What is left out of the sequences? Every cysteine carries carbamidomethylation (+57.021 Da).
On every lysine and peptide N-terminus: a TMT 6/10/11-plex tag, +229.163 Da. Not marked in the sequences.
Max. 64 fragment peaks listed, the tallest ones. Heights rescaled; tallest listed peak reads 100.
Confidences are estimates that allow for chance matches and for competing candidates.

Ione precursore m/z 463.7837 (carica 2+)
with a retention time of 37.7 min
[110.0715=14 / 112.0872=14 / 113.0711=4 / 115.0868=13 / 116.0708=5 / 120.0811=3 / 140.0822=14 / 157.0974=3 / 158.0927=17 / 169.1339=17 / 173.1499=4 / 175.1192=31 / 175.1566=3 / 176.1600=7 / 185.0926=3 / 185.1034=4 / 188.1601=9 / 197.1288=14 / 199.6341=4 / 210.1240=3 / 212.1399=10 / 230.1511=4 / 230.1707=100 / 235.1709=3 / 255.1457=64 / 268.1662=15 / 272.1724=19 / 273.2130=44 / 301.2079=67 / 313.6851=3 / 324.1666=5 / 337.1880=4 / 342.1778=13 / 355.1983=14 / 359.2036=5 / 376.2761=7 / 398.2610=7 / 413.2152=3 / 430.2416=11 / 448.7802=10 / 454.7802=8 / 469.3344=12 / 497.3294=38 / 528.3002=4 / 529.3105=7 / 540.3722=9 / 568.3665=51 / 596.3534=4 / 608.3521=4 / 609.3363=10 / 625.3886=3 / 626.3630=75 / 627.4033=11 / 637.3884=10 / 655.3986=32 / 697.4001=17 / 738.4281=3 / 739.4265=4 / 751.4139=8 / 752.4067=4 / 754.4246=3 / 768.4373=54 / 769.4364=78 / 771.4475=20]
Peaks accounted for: 230.1707: intact tag, 626.3630: y6, 301.2079: b1, 255.1457: y2-NH3, 568.3665: b4, 273.2130: a1, 497.3294: b3, 655.3986: b5, 175.1192: y1, 272.1724: y2, 169.1339: internal-PV-CO, 158.0927: y1-NH3, 268.1662: internal-PVA, 197.1288: internal-PV, 355.1983: internal-PVAS, 112.0872: imm(R-NH3), 342.1778: y3-NH3, 469.3344: a3, 430.2416: y4, 627.4033: a5, 637.3884: b5-H2O, 609.3363: y6-NH3, 540.3722: a4, 454.7802: precursor-H2O(2+), 529.3105: y5, 398.2610: b2, 359.2036: y3, 608.3521: y6-H2O, 185.0926: internal-SP, 157.0974: internal-SP-CO, 413.2152: y4-NH3, 313.6851: y6(2+)
Suggested sequence: APVASPR (prob. 0.99)
PTMs: only the fixed ones | Calculated monoisotopic mass: 925.5548 Da | Precursor error: -2.1 ppm | Protein: Protein MRH1 (MRH1, Q12117) | Residues: 285-291 | Order taken from the database: none

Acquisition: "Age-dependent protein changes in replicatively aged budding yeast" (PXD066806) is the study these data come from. The sample under study is from Saccharomyces cerevisiae. The sample: strain: BY4743 (diploid); material: isolated nuclei. Protease: trypsin. For these measurements the instrument was Q Exactive.